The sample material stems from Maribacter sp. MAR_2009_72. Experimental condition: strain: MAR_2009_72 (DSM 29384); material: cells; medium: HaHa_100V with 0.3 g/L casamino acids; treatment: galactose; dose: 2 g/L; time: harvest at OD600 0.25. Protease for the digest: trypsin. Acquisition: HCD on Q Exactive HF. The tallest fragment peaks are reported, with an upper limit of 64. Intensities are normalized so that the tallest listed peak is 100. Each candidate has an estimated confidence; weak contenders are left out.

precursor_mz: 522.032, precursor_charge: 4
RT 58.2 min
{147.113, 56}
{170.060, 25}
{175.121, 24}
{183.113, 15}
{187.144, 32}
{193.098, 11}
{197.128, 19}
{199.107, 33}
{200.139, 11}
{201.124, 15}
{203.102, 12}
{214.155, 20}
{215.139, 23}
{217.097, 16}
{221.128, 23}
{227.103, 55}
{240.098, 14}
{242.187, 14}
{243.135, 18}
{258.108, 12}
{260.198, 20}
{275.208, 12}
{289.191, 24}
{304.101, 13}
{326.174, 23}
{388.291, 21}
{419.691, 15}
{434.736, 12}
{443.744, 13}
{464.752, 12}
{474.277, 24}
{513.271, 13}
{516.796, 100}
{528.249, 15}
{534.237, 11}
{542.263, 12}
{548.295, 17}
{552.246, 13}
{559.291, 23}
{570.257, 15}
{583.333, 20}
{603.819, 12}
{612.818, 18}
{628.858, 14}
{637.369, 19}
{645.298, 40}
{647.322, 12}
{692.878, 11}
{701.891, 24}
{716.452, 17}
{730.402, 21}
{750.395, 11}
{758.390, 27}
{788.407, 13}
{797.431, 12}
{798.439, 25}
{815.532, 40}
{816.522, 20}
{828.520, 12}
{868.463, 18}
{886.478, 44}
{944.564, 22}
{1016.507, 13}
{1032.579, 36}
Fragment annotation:
147.113,y1
275.208,y2
388.291,y3
1032.579,y8
516.796,y8 2+
637.369,y10 2+
701.891,y11 2+
868.463,y14 2+
203.102,b2
570.257,b5
628.858,y10-NH3 2+
692.878,y11-H2O 2+
552.246,b5-H2O
542.263,a5
645.298,internal PFRED
Possible identities:
1. TTFGYLEQIPFREDLKK [confident]
Formula: C97H149N23O28; Calculated mass: 2084.0942 Da; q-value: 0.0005; Order not fixed by the main ion series: G4-Y5, Q8-I9, P10-D14